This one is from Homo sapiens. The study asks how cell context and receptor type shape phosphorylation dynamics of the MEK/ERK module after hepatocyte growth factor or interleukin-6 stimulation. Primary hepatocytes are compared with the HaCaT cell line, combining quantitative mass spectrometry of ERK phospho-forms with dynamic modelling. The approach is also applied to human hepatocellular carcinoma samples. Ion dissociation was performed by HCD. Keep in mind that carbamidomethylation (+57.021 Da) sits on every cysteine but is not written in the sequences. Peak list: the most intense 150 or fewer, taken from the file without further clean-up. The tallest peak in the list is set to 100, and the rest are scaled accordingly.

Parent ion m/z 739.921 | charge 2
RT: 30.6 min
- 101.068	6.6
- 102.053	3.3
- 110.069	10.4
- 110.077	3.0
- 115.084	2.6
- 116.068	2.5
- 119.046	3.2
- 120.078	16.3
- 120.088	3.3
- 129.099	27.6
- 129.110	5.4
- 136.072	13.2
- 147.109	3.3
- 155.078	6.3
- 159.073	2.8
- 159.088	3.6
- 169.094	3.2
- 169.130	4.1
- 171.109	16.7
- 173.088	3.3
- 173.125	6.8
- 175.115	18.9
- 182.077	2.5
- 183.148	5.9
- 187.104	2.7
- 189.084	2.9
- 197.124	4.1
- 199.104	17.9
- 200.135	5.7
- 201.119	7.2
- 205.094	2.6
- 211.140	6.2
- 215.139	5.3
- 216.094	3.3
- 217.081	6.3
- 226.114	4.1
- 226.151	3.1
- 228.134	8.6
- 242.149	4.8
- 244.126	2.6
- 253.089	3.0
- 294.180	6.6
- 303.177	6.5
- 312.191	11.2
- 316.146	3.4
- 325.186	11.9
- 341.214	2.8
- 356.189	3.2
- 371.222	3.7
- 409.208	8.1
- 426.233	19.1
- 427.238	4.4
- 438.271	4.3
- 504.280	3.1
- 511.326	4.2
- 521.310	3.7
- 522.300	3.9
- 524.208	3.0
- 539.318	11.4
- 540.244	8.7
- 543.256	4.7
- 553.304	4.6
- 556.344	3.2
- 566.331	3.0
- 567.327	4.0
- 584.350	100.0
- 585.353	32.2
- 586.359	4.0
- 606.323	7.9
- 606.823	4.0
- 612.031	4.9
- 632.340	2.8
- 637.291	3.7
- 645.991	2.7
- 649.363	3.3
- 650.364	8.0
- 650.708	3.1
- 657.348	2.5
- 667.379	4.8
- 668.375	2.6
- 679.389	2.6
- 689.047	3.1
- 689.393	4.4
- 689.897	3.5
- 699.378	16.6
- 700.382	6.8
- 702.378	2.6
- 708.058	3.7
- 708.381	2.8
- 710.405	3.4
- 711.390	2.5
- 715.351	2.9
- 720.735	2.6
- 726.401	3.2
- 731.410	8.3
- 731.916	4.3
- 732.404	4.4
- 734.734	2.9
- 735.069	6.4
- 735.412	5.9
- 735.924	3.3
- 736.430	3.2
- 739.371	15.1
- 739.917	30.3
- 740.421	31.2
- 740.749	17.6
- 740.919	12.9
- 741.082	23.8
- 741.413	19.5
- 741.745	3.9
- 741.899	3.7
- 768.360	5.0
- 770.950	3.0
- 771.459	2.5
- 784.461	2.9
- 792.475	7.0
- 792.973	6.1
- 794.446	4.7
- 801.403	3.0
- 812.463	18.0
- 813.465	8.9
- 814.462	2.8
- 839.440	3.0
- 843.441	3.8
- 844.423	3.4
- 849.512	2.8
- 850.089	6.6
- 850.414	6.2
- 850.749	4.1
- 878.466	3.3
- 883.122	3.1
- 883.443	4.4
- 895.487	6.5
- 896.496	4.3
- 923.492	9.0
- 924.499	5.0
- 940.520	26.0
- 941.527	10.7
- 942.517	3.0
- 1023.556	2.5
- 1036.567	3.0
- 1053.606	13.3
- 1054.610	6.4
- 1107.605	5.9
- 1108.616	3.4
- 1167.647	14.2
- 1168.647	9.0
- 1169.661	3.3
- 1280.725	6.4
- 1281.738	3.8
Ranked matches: {"TPLNLQIDPAIQR": "99%"}
Bonds covered: 9 of 12; Neutral mass: 1477.827 Da
Peak assignments:
internal LN 228.134
internal LQ 242.149
b3-H2O 294.180
y2 303.177
b3 312.191
internal PLN 325.186
internal NLQ 356.189
b4-NH3 409.208
b4 426.233
b4 M+1 427.238
internal PLNL 438.271
a5 511.326
b5-H2O 521.310
b5 539.318
internal PLNLQ 566.331
y5-NH3 567.327
y5 584.350
y5 M+1 585.353
y5 M+2 586.359
b6-H2O 649.363
b6 667.379
y12^2+ 689.393
y12^2+ M+1 689.897
y6 699.378
y6 M+1 700.382
precursor-NH3^2+ 731.410
precursor-NH3^2+ M+1 731.916
precursor^2+ 739.917
precursor^2+ M+1 740.421
precursor^2+ M+2 740.919
y7-H2O 794.446
y7 812.463
y7 M+1 813.465
y7 M+2 814.462
b8-NH3 878.466
b8 895.487
b8 M+1 896.496
y8-NH3 923.492
y8-NH3 M+1 924.499
y8 940.520
y8 M+1 941.527
y9-NH3 1036.567
y9 1053.606
y9 M+1 1054.610
y10 1167.647
y10 M+1 1168.647
y11 1280.725
y11 M+1 1281.738